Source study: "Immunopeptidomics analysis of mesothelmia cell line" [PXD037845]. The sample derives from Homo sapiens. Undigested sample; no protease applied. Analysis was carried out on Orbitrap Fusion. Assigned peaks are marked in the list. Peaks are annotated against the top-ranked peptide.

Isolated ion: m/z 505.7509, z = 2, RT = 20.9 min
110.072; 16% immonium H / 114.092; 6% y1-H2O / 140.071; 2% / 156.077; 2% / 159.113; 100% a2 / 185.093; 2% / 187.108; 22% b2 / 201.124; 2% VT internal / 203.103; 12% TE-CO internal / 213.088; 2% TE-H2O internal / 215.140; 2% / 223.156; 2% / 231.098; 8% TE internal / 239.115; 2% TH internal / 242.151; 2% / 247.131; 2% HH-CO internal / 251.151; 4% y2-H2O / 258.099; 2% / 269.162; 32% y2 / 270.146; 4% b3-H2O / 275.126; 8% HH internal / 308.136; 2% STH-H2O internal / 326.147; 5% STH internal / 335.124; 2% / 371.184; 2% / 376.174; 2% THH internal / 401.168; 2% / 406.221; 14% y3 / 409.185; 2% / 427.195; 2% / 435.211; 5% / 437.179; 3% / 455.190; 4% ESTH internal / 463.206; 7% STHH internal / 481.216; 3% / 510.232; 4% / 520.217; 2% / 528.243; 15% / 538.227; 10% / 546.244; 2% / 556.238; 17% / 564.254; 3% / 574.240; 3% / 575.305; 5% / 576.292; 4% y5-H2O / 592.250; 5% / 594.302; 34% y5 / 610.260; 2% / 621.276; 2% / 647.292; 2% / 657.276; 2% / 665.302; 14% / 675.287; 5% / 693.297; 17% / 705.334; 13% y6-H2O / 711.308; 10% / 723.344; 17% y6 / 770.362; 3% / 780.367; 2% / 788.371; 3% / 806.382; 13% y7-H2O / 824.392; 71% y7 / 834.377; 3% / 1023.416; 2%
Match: SVTESTHHL (99%)
Molecular formula: C42H67N13O16; Calculated mass: 1009.4829 Da; Share of listed intensity explained: 71%; Bonds covered: 5 of 8; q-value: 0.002; From protein: Mucin-16 (MUC16, Q8WXI7); Protein positions: 10254-10262; Neutral mass: 1009.487 Da; Order not fixed by the main ion series: S1-V2, S5-T6, H8-L9